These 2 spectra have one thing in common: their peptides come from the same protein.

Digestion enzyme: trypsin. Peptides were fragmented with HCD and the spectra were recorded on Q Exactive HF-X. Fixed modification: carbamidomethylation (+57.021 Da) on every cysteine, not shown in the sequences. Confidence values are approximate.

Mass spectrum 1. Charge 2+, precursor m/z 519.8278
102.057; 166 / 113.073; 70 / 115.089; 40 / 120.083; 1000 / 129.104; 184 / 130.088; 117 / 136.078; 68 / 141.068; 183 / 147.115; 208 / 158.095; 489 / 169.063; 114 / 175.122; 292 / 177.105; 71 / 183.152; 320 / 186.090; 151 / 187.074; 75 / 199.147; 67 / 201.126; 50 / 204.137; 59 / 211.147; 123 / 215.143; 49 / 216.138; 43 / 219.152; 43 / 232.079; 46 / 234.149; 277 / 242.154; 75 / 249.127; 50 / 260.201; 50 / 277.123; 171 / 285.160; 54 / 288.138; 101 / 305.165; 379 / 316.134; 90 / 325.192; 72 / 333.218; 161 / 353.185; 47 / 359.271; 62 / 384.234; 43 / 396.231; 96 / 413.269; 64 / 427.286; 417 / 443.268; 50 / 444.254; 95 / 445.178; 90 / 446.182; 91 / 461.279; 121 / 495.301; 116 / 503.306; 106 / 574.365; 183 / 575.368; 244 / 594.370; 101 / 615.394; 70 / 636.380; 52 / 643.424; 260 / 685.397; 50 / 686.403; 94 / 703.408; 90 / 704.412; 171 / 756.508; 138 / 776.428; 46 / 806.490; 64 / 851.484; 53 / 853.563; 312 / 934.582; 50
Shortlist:
1. NAPINAVVLK (very strong)
Fragment ions:
102.057; 166 ? / 113.073; 70 ? / 115.089; 40 ? / 120.083; 1000 ? / 129.104; 184 y1-H2O / 130.088; 117 y1-NH3 / 136.078; 68 ? / 141.068; 183 ? / 147.115; 208 y1 / 158.095; 489 a2 / 169.063; 114 b2-NH3 / 175.122; 292 ? / 177.105; 71 ? / 183.152; 320 ? / 186.090; 151 b2 / 187.074; 75 ? / 199.147; 67 ? / 201.126; 50 ? / 204.137; 59 ? / 211.147; 123 ? / 215.143; 49 ? / 216.138; 43 ? / 219.152; 43 ? / 232.079; 46 ? / 234.149; 277 ? / 242.154; 75 ? / 249.127; 50 ? / 260.201; 50 y2 / 277.123; 171 ? / 285.160; 54 int(NAV) / 288.138; 101 ? / 305.165; 379 ? / 316.134; 90 ? / 325.192; 72 int(PIN) / 333.218; 161 ? / 353.185; 47 ? / 359.271; 62 y3 / 384.234; 43 ? / 396.231; 96 b4 / 413.269; 64 ? / 427.286; 417 y8++ / 443.268; 50 ? / 444.254; 95 ? / 445.178; 90 ? / 446.182; 91 ? / 461.279; 121 ? / 495.301; 116 int(PINAV) / 503.306; 106 ? / 574.365; 183 ? / 575.368; 244 ? / 594.370; 101 int(PINAVV) / 615.394; 70 ? / 636.380; 52 ? / 643.424; 260 y6 / 685.397; 50 ? / 686.403; 94 ? / 703.408; 90 ? / 704.412; 171 ? / 756.508; 138 y7 / 776.428; 46 ? / 806.490; 64 ? / 851.484; 53 ? / 853.563; 312 y8 / 934.582; 50 ?
Likely also present: EGFELQVSK, 2+, precursor 518.78. Ions: b2 187.074, y2 234.149, y3 333.218, y4 461.279, y5 574.365, y6 703.408

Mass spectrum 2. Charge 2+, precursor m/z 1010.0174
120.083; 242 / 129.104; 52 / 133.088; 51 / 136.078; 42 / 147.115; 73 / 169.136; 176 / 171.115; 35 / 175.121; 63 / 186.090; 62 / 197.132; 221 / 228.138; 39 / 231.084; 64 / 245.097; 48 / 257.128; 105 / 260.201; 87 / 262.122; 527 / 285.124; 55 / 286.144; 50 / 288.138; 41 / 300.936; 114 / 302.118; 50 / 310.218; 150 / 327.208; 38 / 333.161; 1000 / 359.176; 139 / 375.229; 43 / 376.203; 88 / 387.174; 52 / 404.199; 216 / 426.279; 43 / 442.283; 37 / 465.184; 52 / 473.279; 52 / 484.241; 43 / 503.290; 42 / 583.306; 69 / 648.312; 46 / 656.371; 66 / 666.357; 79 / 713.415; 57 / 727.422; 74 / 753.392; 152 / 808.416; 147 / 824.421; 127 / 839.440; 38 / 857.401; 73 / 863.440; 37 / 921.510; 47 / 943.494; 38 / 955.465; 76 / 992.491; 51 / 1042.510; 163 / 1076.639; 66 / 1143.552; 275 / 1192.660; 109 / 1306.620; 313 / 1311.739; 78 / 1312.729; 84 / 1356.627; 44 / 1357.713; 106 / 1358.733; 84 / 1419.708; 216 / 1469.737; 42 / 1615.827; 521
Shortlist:
1. FNAAPVLYTSMASYQDLK (very strong)
Fragment ions:
120.083; 242 imm. F / 129.104; 52 y1-H2O / 133.088; 51 ? / 136.078; 42 imm. Y / 147.115; 73 y1 / 169.136; 176 int(PV-CO) / 171.115; 35 ? / 175.121; 63 ? / 186.090; 62 int(NA) / 197.132; 221 int(PV) / 228.138; 39 ? / 231.084; 64 ? / 245.097; 48 b2-NH3 / 257.128; 105 int(NAA) / 260.201; 87 y2 / 262.122; 527 b2 / 285.124; 55 ? / 286.144; 50 ? / 288.138; 41 ? / 300.936; 114 ? / 302.118; 50 ? / 310.218; 150 int(PVL) / 327.208; 38 ? / 333.161; 1000 b3 / 359.176; 139 ? / 375.229; 43 y3 / 376.203; 88 a4 / 387.174; 52 b4-NH3 / 404.199; 216 b4 / 426.279; 43 ? / 442.283; 37 ? / 465.184; 52 ? / 473.279; 52 int(PVLY) / 484.241; 43 ? / 503.290; 42 y4 / 583.306; 69 ? / 648.312; 46 ? / 656.371; 66 ? / 666.357; 79 y5 / 713.415; 57 b7 / 727.422; 74 ? / 753.392; 152 y6 / 808.416; 147 y14++ / 824.421; 127 y7 / 839.440; 38 ? / 857.401; 73 ? / 863.440; 37 ? / 921.510; 47 ? / 943.494; 38 ? / 955.465; 76 y8 / 992.491; 51 ? / 1042.510; 163 y9 / 1076.639; 66 ? / 1143.552; 275 y10 / 1192.660; 109 ? / 1306.620; 313 y11 / 1311.739; 78 ? / 1312.729; 84 ? / 1356.627; 44 ? / 1357.713; 106 ? / 1358.733; 84 ? / 1419.708; 216 y12 / 1469.737; 42 ? / 1615.827; 521 y14

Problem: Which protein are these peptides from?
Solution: Putative hemin transport system permease protein HrtB (BTBSAS_210012, A0A1D2KDE2, Brochothrix thermosphacta).

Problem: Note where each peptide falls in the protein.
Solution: FNAAPVLYTSMASYQDLK (170-187), NAPINAVVLK (195-204).

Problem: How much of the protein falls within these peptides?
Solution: Together they cover 28 out of 358 residues (8%).